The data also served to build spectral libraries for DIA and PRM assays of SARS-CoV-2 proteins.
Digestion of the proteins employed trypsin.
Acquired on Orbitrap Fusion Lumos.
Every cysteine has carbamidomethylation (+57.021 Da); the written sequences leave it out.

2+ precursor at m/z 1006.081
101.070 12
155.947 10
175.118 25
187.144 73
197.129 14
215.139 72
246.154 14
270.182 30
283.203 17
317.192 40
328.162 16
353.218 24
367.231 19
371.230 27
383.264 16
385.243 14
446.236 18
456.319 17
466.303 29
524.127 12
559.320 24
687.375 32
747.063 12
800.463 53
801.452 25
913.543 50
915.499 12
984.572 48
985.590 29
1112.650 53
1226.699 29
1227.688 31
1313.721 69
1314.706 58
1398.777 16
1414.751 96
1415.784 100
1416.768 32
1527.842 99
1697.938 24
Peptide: TLVGLLTSNQALLQLEAAR (prob. 0.99)
Modified residues: none | Monoisotopic mass: 2010.1473 Da | Neutral mass: 2010.147 Da | Order not fixed by the main ion series: T1-L2
Matched peaks: 101.070 -> imm. Q, 175.118 -> y1, 187.144 -> a2, 197.129 -> b2-H2O, 215.139 -> b2, 246.154 -> y2, 270.182 -> internal LVG, 317.192 -> y3, 353.218 -> b4-H2O, 371.230 -> b4, 383.264 -> internal LVGL, 385.243 -> internal GLLT, 446.236 -> y4, 466.303 -> b5-H2O, 559.320 -> y5, 687.375 -> y6, 800.463 -> y7, 913.543 -> y8, 984.572 -> y9, 1112.650 -> y10, 1226.699 -> y11, 1313.721 -> y12, 1414.751 -> y13, 1527.842 -> y14, 1697.938 -> y16